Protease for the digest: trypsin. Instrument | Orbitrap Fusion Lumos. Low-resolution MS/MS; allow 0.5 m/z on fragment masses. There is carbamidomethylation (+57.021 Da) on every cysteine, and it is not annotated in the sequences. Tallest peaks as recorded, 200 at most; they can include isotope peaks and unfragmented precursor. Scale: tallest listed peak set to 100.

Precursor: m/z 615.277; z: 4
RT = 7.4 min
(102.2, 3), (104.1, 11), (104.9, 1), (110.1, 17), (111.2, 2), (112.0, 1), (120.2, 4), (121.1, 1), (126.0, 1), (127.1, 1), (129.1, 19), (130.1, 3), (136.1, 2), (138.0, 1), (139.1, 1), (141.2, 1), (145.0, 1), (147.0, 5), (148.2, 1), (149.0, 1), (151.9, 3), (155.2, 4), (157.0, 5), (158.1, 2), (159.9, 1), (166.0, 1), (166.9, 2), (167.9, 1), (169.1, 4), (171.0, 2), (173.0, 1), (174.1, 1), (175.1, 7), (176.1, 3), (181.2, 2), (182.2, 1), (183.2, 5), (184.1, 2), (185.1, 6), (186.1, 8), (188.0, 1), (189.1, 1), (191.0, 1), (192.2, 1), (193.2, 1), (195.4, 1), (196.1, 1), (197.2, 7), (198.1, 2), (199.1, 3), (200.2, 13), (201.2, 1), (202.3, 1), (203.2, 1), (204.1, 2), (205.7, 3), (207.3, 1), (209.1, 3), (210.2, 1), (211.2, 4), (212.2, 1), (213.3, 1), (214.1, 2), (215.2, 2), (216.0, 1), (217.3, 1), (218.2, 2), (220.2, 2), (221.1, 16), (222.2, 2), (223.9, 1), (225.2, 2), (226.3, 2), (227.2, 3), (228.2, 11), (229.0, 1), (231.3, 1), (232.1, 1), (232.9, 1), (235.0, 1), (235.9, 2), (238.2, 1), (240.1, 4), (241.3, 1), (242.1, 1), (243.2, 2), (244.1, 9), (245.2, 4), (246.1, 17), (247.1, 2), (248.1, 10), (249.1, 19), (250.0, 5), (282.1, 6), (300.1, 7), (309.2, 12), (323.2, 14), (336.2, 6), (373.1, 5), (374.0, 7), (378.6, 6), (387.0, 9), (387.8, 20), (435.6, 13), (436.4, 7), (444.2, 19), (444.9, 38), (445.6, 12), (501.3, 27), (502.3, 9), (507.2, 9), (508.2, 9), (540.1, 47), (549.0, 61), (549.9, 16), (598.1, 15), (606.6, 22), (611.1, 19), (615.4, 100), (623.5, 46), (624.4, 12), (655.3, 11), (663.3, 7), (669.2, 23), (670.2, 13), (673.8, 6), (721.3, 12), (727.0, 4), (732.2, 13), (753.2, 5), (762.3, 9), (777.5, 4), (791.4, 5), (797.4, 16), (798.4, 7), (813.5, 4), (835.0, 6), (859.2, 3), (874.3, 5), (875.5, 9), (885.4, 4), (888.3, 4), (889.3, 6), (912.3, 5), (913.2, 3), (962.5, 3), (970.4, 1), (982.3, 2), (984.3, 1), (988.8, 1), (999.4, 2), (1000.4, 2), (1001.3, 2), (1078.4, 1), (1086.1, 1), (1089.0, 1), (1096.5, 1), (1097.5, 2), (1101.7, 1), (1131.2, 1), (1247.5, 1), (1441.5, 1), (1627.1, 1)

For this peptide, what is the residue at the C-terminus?
That is arginine (R).

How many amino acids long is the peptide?
The peptide has 21 residues.

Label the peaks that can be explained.
175.1	y(1) +R
540.1	y(4) +MFS
669.2	y(5) +E
797.4	y(6) +K
912.3	y(7) +D
999.4	y(8) +S
549.0	y(9)^2 +P
598.1	y(10)^2 +V
655.3	y(11)^2 +N
791.4	b(7)
762.3	b(20)^3
157.0	y(1)-18
244.1	y(2)-18
248.1	b(2)-18
249.1	b(2)-17
336.2	b(3)-17
507.2	b(5)-18
508.2	b(5)-17
888.3	b(8)-17
1000.4	b(9)-18
721.3	y(12)^2 or b(13)-18^2
611.1	prec-18^4
104.1	imm(M)
110.1	imm(H)
120.2	imm(F)
670.2	y(5)+i
798.4	y(6)+i
913.2	y(7)+i
1001.3	b(9)-18+i

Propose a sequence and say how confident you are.
QHSGDHENLMNVPSDKEMFSR (99%)